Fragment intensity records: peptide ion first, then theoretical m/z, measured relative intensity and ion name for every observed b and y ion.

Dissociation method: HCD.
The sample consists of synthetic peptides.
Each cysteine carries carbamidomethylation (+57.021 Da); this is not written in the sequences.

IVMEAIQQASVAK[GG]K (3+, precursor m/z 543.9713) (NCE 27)
m/z 147.1128 intensiteit 12 (y1)
m/z 213.1598 intensiteit 53 (b2)
m/z 323.6978 intensiteit 3 (y5²⁺)
m/z 344.2002 intensiteit 5 (b3)
m/z 359.2163 intensiteit 3 (y6²⁺)
m/z 389.2507 intensiteit 16 (y2)
m/z 423.2456 intensiteit 3 (y7²⁺)
m/z 460.2878 intensiteit 45 (y3)
m/z 473.2428 intensiteit 10 (b4)
m/z 487.2749 intensiteit 9 (y8²⁺)
m/z 543.8170 intensiteit 19 (y9²⁺)
m/z 544.2800 intensiteit 61 (b5)
m/z 559.3562 intensiteit 28 (y4)
m/z 579.3355 intensiteit 13 (y10²⁺)
m/z 643.8568 intensiteit 12 (y11²⁺)
m/z 646.3882 intensiteit 100 (y5)
m/z 657.3640 intensiteit 27 (b6)
m/z 709.3770 intensiteit 74 (y12²⁺)
m/z 717.4254 intensiteit 60 (y6)
m/z 758.9113 intensiteit 17 (y13²⁺)
m/z 785.4226 intensiteit 13 (b7)
m/z 845.4839 intensiteit 40 (y7)
m/z 913.4811 intensiteit 11 (b8)
m/z 973.5425 intensiteit 33 (y8)
m/z 1086.6266 intensiteit 7 (y9)
m/z 1157.6637 intensiteit 7 (y10)

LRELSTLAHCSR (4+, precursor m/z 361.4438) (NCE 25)
m/z 175.1190 intensiteit 8 (y1)
m/z 200.1212 intensiteit 8 (b3²⁺)
m/z 211.5945 intensiteit 2 (y3²⁺)
m/z 248.4588 intensiteit 3 (y6³⁺)
m/z 256.6632 intensiteit 3 (b4²⁺)
m/z 262.1510 intensiteit 10 (y2)
m/z 270.1924 intensiteit 19 (b2)
m/z 280.1239 intensiteit 67 (y4²⁺)
m/z 282.1413 intensiteit 3 (y7³⁺)
m/z 300.1792 intensiteit 9 (b5²⁺)
m/z 315.6425 intensiteit 76 (y5²⁺)
m/z 372.1845 intensiteit 67 (y6²⁺)
m/z 399.2350 intensiteit 100 (b3)
m/z 422.1816 intensiteit 52 (y3)
m/z 422.7083 intensiteit 58 (y7²⁺)
m/z 443.8946 intensiteit 18 (y11³⁺)
m/z 466.2244 intensiteit 56 (y8²⁺)
m/z 512.3191 intensiteit 41 (b4)
m/z 559.2405 intensiteit 57 (y4)
m/z 599.3511 intensiteit 11 (b5)
m/z 630.2776 intensiteit 79 (y5)
m/z 700.3988 intensiteit 6 (b6)
m/z 743.3617 intensiteit 17 (y6)

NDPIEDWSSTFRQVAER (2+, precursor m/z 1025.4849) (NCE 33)
m/z 175.1190 intensiteit 8 (y1)
m/z 327.1299 intensiteit 2 (b3)
m/z 375.1987 intensiteit 2 (y3)
m/z 602.3256 intensiteit 1 (y5)
m/z 683.8467 intensiteit 34 (y11²⁺)
m/z 741.3602 intensiteit 5 (y12²⁺)
m/z 910.9500 intensiteit 100 (y15²⁺)
m/z 968.4634 intensiteit 1 (y16²⁺)

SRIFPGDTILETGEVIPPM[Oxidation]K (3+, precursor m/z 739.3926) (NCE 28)
m/z 147.1128 intensiteit 6 (y1)
m/z 391.2010 intensiteit 5 (y3)
m/z 437.7245 intensiteit 9 (b8²⁺)
m/z 488.2537 intensiteit 100 (y4)
m/z 494.2626 intensiteit 5 (y9²⁺)
m/z 504.2929 intensiteit 11 (b4)
m/z 550.8086 intensiteit 5 (b10²⁺)
m/z 601.3456 intensiteit 14 (b5)
m/z 615.3259 intensiteit 10 (y11²⁺)
m/z 665.8537 intensiteit 7 (b12²⁺)
m/z 694.3644 intensiteit 5 (b13²⁺)
m/z 700.4062 intensiteit 5 (y6)
m/z 758.8857 intensiteit 18 (b14²⁺)
m/z 773.3940 intensiteit 6 (b7)
m/z 808.4160 intensiteit 7 (y15²⁺)
m/z 829.4488 intensiteit 5 (y7)
m/z 874.4418 intensiteit 23 (b8)
m/z 886.4703 intensiteit 15 (y8)
m/z 987.5258 intensiteit 43 (b9)
m/z 1100.6099 intensiteit 11 (b10)
m/z 1116.5605 intensiteit 10 (y10)
m/z 1229.6447 intensiteit 15 (y11)
m/z 1516.7642 intensiteit 2 (b14)

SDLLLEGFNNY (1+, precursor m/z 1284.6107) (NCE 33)
m/z 203.0663 intensiteit 3 (b2)
m/z 296.1241 intensiteit 8 (y2)
m/z 316.1503 intensiteit 100 (b3)
m/z 410.1670 intensiteit 10 (y3)
m/z 429.2344 intensiteit 72 (b4)
m/z 542.3184 intensiteit 25 (b5)
m/z 557.2354 intensiteit 2 (y4)
m/z 614.2569 intensiteit 3 (y5)
m/z 671.3610 intensiteit 13 (b6)
m/z 728.3825 intensiteit 13 (b7)
m/z 743.2995 intensiteit 5 (y6)
m/z 856.3835 intensiteit 4 (y7)
m/z 875.4509 intensiteit 5 (b8)

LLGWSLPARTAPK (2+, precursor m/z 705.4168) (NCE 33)
m/z 147.1128 intensiteit 10 (y1)
m/z 227.1754 intensiteit 21 (b2)
m/z 244.1656 intensiteit 30 (y2)
m/z 284.1969 intensiteit 16 (b3)
m/z 315.2027 intensiteit 2 (y3)
m/z 470.2762 intensiteit 2 (b4)
m/z 470.7823 intensiteit 1 (y9²⁺)
m/z 557.3082 intensiteit 5 (b5)
m/z 563.8220 intensiteit 6 (y10²⁺)
m/z 572.3515 intensiteit 2 (y5)
m/z 583.8376 intensiteit 1 (b11²⁺)
m/z 592.3328 intensiteit 21 (y11²⁺)
m/z 643.3886 intensiteit 4 (y6)
m/z 648.8748 intensiteit 12 (y12²⁺)
m/z 670.3923 intensiteit 1 (b6)
m/z 740.4413 intensiteit 100 (y7)
m/z 853.5254 intensiteit 27 (y8)
m/z 940.5574 intensiteit 75 (y9)
m/z 1095.6310 intensiteit 2 (b10)
m/z 1126.6367 intensiteit 8 (y10)
m/z 1166.6681 intensiteit 19 (b11)
m/z 1183.6582 intensiteit 54 (y11)
m/z 1296.7423 intensiteit 4 (y12)

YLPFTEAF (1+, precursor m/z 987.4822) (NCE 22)
m/z 166.0863 intensiteit 2 (y1)
m/z 374.2074 intensiteit 2 (b3)
m/z 467.2137 intensiteit 3 (y4)
m/z 521.2758 intensiteit 3 (b4)
m/z 622.3235 intensiteit 6 (b5)
m/z 711.3348 intensiteit 100 (y6)
m/z 751.3661 intensiteit 12 (b6)
m/z 822.4033 intensiteit 27 (b7)

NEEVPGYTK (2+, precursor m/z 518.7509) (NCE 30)
m/z 147.1128 intensiteit 7 (y1)
m/z 244.0928 intensiteit 25 (b2)
m/z 248.1605 intensiteit 5 (y2)
m/z 283.1526 intensiteit 5 (y5²⁺)
m/z 373.1354 intensiteit 20 (b3)
m/z 411.2238 intensiteit 3 (y3)
m/z 468.2453 intensiteit 6 (y4)
m/z 472.2038 intensiteit 2 (b4)
m/z 565.2980 intensiteit 100 (y5)
m/z 664.3665 intensiteit 24 (y6)
m/z 793.4091 intensiteit 26 (y7)
m/z 922.4517 intensiteit 3 (y8)

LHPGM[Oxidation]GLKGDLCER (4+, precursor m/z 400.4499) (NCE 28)
m/z 175.1190 intensiteit 29 (y1)
m/z 232.5997 intensiteit 9 (y3²⁺)
m/z 251.1503 intensiteit 100 (b2)
m/z 276.6336 intensiteit 2 (b5²⁺)
m/z 289.1418 intensiteit 2 (y4²⁺)
m/z 304.1616 intensiteit 74 (y2)
m/z 379.2025 intensiteit 1 (b11³⁺)
m/z 405.2245 intensiteit 11 (b4)
m/z 439.2134 intensiteit 12 (y7²⁺)
m/z 450.2164 intensiteit 16 (y12³⁺)
m/z 454.2446 intensiteit 2 (b9²⁺)
m/z 464.1922 intensiteit 85 (y3)
m/z 495.9027 intensiteit 1 (y13³⁺)
m/z 511.7580 intensiteit 41 (b10²⁺)
m/z 524.2662 intensiteit 14 (y9²⁺)
m/z 568.3000 intensiteit 11 (b11²⁺)
m/z 609.2814 intensiteit 3 (b6)
m/z 626.2947 intensiteit 6 (y11²⁺)
m/z 692.3032 intensiteit 1 (y5)
m/z 722.3654 intensiteit 6 (b7)
m/z 749.3246 intensiteit 15 (y6)
m/z 877.4196 intensiteit 3 (y7)

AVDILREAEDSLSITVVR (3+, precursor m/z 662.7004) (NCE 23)
m/z 171.1128 intensiteit 13 (b2)
m/z 175.1190 intensiteit 4 (y1)
m/z 274.1874 intensiteit 6 (y2)
m/z 286.1397 intensiteit 7 (b3)
m/z 294.1974 intensiteit 4 (y5²⁺)
m/z 337.7134 intensiteit 3 (y6²⁺)
m/z 373.2558 intensiteit 13 (y3)
m/z 394.2554 intensiteit 4 (y7²⁺)
m/z 399.2238 intensiteit 5 (b4)
m/z 434.7480 intensiteit 2 (b8²⁺)
m/z 437.7715 intensiteit 2 (y8²⁺)
m/z 474.3035 intensiteit 48 (y4)
m/z 499.2693 intensiteit 4 (b9²⁺)
m/z 512.3079 intensiteit 2 (b5)
m/z 556.7828 intensiteit 10 (b10²⁺)
m/z 587.3875 intensiteit 32 (y5)
m/z 600.2988 intensiteit 31 (b11²⁺)
m/z 656.8408 intensiteit 8 (b12²⁺)
m/z 668.4090 intensiteit 2 (b6)
m/z 674.4196 intensiteit 100 (y6)
m/z 700.3568 intensiteit 18 (b13²⁺)
m/z 737.8966 intensiteit 6 (y13²⁺)
m/z 787.5036 intensiteit 11 (y7)
m/z 794.4387 intensiteit 11 (y14²⁺)
m/z 797.4516 intensiteit 2 (b7)
m/z 807.4227 intensiteit 5 (b15²⁺)
m/z 850.9807 intensiteit 6 (y15²⁺)
m/z 868.4887 intensiteit 6 (b8)
m/z 874.5356 intensiteit 6 (y8)
m/z 908.4942 intensiteit 46 (y16²⁺)
m/z 989.5626 intensiteit 6 (y9)
m/z 997.5313 intensiteit 5 (b9)
m/z 1112.5582 intensiteit 5 (b10)
m/z 1118.6052 intensiteit 2 (y10)
m/z 1199.5902 intensiteit 15 (b11)
m/z 1312.6743 intensiteit 4 (b12)
m/z 1399.7063 intensiteit 2 (b13)

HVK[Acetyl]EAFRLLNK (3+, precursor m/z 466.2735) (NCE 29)
m/z 147.1128 intensiteit 45 (y1)
m/z 237.1346 intensiteit 75 (b2)
m/z 261.1557 intensiteit 24 (y2)
m/z 268.6450 intensiteit 8 (b4²⁺)
m/z 304.1635 intensiteit 2 (b5²⁺)
m/z 374.2398 intensiteit 5 (y3)
m/z 407.2401 intensiteit 14 (b3)
m/z 431.2689 intensiteit 19 (y7²⁺)
m/z 455.7483 intensiteit 64 (b7²⁺)
m/z 487.3239 intensiteit 6 (y4)
m/z 495.7902 intensiteit 5 (y8²⁺)
m/z 512.2903 intensiteit 84 (b8²⁺)
m/z 536.2827 intensiteit 25 (b4)
m/z 568.8324 intensiteit 87 (b9²⁺)
m/z 580.8430 intensiteit 76 (y9²⁺)
m/z 607.3198 intensiteit 14 (b5)
m/z 625.8538 intensiteit 100 (b10²⁺)
m/z 630.3771 intensiteit 60 (y10²⁺)
m/z 643.4250 intensiteit 5 (y5)
m/z 754.3882 intensiteit 4 (b6)
m/z 790.4934 intensiteit 7 (y6)
m/z 861.5305 intensiteit 12 (y7)
m/z 990.5731 intensiteit 13 (y8)
m/z 1023.5734 intensiteit 4 (b8)